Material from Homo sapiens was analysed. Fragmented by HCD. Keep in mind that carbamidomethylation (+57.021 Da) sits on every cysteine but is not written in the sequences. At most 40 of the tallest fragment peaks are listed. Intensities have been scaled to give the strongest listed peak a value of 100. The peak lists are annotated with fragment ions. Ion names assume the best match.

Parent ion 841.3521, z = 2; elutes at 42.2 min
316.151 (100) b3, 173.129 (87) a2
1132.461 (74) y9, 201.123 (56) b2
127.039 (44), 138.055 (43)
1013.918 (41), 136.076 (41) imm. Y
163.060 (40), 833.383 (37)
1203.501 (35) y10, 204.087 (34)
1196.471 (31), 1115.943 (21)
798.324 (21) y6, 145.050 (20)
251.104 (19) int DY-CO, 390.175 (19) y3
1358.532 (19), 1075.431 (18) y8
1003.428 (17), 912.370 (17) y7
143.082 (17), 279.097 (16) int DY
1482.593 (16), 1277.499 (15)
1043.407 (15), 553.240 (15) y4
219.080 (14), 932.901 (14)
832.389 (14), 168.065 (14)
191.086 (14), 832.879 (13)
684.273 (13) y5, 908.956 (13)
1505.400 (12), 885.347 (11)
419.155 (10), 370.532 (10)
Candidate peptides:
#1 SLDYAGYNNMYHYA (0.99)
Molecular formula: C76H100N18O24S
Calculated mass: 1680.6879 Da
Explained intensity: 49%
Bond coverage: 10 of 13
Source protein: Noelin (OLFM1, Q99784)
Residues: 335-348
Neutral mass: 1680.690 Da
Order taken from the database: S1-L2, H12-A14